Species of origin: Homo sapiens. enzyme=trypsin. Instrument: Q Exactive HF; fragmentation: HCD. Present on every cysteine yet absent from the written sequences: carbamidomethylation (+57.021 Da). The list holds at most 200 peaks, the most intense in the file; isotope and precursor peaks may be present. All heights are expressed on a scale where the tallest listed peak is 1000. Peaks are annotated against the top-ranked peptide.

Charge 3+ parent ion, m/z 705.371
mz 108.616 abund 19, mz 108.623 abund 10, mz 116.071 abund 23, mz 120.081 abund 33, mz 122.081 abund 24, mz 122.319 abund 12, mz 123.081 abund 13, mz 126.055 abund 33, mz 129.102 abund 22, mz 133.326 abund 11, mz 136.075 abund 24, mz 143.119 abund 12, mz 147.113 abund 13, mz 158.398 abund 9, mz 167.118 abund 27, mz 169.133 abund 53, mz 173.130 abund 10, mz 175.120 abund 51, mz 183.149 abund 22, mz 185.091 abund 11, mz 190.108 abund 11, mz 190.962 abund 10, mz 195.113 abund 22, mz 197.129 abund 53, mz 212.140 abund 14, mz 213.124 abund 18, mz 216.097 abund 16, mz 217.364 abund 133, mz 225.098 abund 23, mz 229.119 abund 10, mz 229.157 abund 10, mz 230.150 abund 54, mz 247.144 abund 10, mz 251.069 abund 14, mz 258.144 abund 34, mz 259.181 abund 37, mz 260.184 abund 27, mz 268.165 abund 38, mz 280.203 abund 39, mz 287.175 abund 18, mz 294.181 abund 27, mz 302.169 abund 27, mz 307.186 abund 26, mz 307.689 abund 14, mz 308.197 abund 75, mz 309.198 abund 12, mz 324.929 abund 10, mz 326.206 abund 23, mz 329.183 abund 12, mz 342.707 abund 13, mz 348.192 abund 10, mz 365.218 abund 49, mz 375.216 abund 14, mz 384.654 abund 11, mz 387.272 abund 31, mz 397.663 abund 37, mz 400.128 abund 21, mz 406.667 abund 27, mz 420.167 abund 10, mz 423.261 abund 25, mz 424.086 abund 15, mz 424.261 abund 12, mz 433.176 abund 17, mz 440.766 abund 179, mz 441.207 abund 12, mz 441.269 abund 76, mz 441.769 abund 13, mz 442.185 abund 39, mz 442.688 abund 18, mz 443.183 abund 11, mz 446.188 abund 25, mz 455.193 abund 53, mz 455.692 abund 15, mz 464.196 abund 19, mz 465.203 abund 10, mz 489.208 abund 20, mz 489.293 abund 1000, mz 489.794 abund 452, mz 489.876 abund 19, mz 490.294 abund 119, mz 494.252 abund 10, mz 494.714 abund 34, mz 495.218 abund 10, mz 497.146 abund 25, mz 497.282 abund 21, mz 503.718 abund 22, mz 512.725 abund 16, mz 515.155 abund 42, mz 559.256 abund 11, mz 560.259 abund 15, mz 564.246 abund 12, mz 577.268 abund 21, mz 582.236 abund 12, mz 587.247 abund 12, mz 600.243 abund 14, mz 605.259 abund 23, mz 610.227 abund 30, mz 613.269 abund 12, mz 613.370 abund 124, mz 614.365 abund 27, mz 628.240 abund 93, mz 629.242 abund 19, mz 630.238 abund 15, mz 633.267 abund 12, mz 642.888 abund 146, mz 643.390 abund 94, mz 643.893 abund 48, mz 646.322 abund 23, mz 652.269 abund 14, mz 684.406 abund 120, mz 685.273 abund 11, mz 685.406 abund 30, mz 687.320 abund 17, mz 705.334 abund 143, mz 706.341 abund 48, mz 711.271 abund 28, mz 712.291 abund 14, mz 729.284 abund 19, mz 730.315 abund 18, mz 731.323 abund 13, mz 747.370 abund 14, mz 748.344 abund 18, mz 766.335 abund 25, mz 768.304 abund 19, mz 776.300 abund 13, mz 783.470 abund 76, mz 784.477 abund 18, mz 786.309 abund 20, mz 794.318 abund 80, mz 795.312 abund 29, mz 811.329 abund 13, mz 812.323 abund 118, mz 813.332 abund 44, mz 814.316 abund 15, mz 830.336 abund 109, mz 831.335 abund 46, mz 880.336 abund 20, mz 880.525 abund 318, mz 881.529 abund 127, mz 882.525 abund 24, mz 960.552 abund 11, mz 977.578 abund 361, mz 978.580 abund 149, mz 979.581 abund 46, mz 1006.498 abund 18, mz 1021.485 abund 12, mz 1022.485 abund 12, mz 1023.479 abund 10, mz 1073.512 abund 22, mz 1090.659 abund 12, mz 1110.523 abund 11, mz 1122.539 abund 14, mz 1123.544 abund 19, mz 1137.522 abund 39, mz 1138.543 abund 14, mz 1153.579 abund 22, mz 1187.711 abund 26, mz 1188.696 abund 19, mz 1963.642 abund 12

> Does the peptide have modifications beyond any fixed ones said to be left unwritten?
Yes. Reportable: deamidation on N1 and oxidation on M3.

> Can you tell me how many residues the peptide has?
A total of 19 residues.

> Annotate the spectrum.
PP-CO internal at 167.118, PV-CO internal at 169.133, y1 at 175.120, PP internal at 195.113, PV internal at 197.129, a2 at 225.098, DI internal at 229.119, PVA internal at 268.165, PPV internal at 294.181, y5^2+ at 307.186, y5^2+ isotope at 307.689, PPL internal at 308.197, PPL internal isotope at 309.198, y6^2+ at 342.707, PPVA internal at 365.218, y3 at 387.272, b3 at 400.128, b7-H2O^2+ at 406.667, y8^2+ at 440.766, y8^2+ isotope at 441.269, y8^2+ 2nd isotope at 441.769, b8-H2O^2+ at 455.193, b8-H2O^2+ isotope at 455.692, b8^2+ at 464.196, y9^2+ at 489.293, y9^2+ isotope at 489.794, y9^2+ 2nd isotope at 490.294, b4-H2O at 497.146, b9-H2O^2+ at 503.718, b9^2+ at 512.725, b4 at 515.155, b10-H2O^2+ at 560.259, b5-CH4SO at 564.246, a5 at 600.243, b5-H2O at 610.227, y5 at 613.370, b5 at 628.240, b5 isotope at 629.242, y12^2+ at 642.888, y12^2+ isotope at 643.390, y12^2+ 2nd isotope at 643.893, y6 at 684.406, y6 isotope at 685.406, b6-H2O at 711.271, b6 at 729.284, b7-CH4SO at 766.335, y7 at 783.470, y7 isotope at 784.477, b7-H2O at 812.323, b7-H2O isotope at 813.332, b7 at 830.336, b7 isotope at 831.335, y8 at 880.525, y8 isotope at 881.529, y8 2nd isotope at 882.525, y9-NH3 at 960.552, y9 at 977.578, y9 isotope at 978.580, y9 2nd isotope at 979.581, y10 at 1090.659, b10 at 1137.522, y11 at 1187.711

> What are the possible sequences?
N(deam)HM(ox)DITTPPLPPVAPEVLR (fairly confident, 95%)

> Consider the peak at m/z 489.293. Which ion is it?
What appears at m/z 489.293 is y9^2+, namely the last 9 residues (PPVAPEVLR), charge 2+.

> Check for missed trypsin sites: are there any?
None present.

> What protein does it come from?
Constitutive coactivator of PPAR-gamma-like protein 1 (FAM120A, Q9NZB2), residues 539 to 557.